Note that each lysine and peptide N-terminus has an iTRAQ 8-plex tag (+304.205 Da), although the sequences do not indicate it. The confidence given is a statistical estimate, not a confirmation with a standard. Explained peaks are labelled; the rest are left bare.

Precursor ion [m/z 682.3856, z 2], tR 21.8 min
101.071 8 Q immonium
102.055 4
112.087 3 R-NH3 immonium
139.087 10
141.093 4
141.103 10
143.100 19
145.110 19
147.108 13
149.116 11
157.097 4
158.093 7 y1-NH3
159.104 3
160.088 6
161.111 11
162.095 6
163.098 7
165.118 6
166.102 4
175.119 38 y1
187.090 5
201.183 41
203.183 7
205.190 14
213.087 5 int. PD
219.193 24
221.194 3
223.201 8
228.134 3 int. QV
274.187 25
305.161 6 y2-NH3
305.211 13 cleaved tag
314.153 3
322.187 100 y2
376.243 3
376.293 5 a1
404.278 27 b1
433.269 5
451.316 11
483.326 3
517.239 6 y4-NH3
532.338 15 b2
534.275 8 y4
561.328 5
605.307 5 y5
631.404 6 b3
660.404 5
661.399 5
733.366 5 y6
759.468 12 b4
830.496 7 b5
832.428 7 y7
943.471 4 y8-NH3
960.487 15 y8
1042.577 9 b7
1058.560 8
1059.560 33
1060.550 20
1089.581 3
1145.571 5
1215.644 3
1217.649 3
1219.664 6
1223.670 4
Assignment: VQVQAPDFR
Estimated probability: 99%
Modified residues: only the fixed ones | Cleavages seen: 7 of 8 | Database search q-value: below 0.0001 | Protein match: Contactin 2 (A0A3Q1F0D3) | Residues: 242-250 | Protein's organism: Acanthochromis polyacanthus | Precursor neutral mass: 1362.757 Da | Order not fixed by the main ion series: P6-D7

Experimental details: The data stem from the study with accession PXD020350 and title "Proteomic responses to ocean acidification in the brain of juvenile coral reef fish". This sample is of Acanthochromis polyacanthus origin. Conditions of this sample: material: whole brain; time: juvenile, 5 weeks old; extract: protein, tryptic peptides, SCX fractionated; mixed channels: control and elevated CO2 (short-term, long-term, inter-generational) for sensitive and tolerant parental phenotypes. The protease used was trypsin. Mass spectrometer: Q Exactive HF.